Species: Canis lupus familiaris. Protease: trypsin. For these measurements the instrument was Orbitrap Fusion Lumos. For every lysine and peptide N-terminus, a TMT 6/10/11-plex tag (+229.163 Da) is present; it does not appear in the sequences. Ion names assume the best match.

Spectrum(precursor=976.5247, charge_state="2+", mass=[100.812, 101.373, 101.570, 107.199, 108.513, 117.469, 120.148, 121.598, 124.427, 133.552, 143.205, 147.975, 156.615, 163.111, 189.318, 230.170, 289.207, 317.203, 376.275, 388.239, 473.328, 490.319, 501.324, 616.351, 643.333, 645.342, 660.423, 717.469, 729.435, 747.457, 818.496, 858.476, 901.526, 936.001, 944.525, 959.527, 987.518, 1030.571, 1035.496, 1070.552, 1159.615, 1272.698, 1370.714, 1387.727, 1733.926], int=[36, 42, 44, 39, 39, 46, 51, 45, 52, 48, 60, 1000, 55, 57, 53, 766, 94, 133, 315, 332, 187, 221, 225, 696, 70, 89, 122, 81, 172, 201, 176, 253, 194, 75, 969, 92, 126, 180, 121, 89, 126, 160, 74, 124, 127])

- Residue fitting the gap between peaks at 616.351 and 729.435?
  They sit 113.084 apart, and that matches leucine or isoleucine (L/I) (residue mass 113.084).

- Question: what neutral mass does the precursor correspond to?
  Subtract 1.00728 from the m/z and multiply the result by 2: 1951.035 Da.

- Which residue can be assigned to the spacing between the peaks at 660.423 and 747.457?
  The separation is 87.034, consistent with serine (S) at residue mass 87.032.

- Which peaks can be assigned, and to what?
  944.525 is precursor-CH4SO(2+), 230.170 is tag ion, 616.351 is b4, 388.239 is b2, 376.275 is y1, 858.476 is b6, 501.324 is b3, 490.319 is y2, 747.457 is y5, 901.526 is y7-CH4SO, 473.328 is a3, 1030.571 is y8-CH4SO, 818.496 is y6, 729.435 is b5, 1272.698 is y10-CH4SO, 317.203 is b1, 987.518 is b7, 1159.615 is y9-CH4SO, 1387.727 is y11-CH4SO, 660.423 is y4, 289.207 is a1, 959.527 is a7, 1070.552 is b8-CH4SO

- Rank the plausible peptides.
  SAIDLEEM(+15.99)ASGLNK (very strong, 99%)

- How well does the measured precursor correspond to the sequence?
  The error is +0.5 ppm relative to the theoretical m/z of 976.5242.

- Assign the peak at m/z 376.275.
  m/z 376.275, ion y1, the last residue (K), charge 1+.